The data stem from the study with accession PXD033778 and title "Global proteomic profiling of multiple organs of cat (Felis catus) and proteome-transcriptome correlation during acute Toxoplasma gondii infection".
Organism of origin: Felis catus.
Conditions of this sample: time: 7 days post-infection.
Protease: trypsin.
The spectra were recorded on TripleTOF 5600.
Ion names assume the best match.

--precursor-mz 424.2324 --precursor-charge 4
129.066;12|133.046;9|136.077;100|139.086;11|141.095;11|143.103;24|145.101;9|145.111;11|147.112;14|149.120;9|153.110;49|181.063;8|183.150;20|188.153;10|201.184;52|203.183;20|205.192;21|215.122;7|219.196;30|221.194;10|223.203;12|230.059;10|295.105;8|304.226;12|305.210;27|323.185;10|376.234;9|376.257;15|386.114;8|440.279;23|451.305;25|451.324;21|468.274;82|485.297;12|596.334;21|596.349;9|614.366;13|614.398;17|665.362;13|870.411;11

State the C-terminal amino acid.
Lysine, K.

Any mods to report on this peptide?
Yes, it is modified: an iTRAQ 8-plex tag on the N-terminus, carbamidomethylation on C3 and an iTRAQ 8-plex tag on K8.

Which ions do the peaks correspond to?
451.324	y1+
468.274	b1+
596.334	b2+
870.411	b4+
440.279	a1+
136.077	Imm-Y
305.210	whole tag

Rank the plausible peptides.
- [+304.2054]-YQC[+57.0215]NPLYK[+304.2054] | 0.95

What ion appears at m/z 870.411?
The peak at m/z 870.411 belongs to b4+, i.e. the first 4 residues (YQCN), charge 1+.